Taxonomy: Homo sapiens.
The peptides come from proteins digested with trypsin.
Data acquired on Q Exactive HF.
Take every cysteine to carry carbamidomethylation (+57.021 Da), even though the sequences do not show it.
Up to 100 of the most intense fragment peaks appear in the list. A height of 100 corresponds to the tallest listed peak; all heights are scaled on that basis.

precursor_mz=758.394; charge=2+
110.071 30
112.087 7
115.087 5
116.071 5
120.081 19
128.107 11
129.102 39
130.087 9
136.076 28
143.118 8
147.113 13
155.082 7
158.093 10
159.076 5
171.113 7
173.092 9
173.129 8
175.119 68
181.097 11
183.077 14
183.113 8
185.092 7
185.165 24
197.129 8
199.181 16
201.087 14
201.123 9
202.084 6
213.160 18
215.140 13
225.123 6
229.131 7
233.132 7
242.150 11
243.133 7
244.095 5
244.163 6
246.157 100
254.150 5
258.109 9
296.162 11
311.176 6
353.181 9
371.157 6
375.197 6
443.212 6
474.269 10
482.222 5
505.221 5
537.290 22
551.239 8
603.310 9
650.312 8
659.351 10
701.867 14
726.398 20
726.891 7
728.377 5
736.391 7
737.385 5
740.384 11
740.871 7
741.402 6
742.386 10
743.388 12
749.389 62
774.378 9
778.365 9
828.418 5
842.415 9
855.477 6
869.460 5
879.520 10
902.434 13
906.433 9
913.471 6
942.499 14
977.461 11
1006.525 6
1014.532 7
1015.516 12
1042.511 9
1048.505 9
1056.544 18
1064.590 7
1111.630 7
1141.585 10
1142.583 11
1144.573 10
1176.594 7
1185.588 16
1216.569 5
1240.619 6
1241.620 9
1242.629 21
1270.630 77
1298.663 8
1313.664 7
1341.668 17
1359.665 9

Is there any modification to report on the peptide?
Yes, it bears acetylation on the N-terminus.

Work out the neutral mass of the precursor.
1514.773 Da, calculated as (m/z − 1.00728) × 2.

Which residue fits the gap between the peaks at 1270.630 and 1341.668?
Taking the difference yields 71.038, in agreement with alanine (A), residue mass 71.037.

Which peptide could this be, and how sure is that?
[Acetyl]-ASLENSLREVEAR
ID confidence: good, 85%

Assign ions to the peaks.
112.087 R-NH3 immonium; 158.093 y1-NH3; 173.092 a2; 173.129 SL-CO internal; 175.119 y1; 183.077 b2-H2O; 183.113 SL-H2O internal; 201.087 b2; 201.123 SL internal; 202.084 NS internal; 215.140 LE-CO internal; 225.123 LE-H2O internal; 229.131 y2-NH3; 243.133 LE internal; 244.095 EN internal; 246.157 y2; 296.162 b3-H2O; 375.197 y3; 443.212 b4; 474.269 y4; 537.290 y9++; 603.310 y5; 701.867 y12++; 741.402 y6-H2O; 742.386 y6-NH3; 749.389 prec-H2O++; 855.477 y7-NH3; 913.471 b8; 942.499 y8-NH3; 1042.511 b9; 1056.544 y9-NH3; 1141.585 b10; 1142.583 b10 13C; 1185.588 y10-NH3; 1242.629 a11; 1270.630 b11; 1298.663 y11-NH3; 1313.664 a12; 1341.668 b12

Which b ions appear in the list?
b2, b4, b8, b9, b10, b11 and b12.

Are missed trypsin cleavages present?
1 missed, following R8.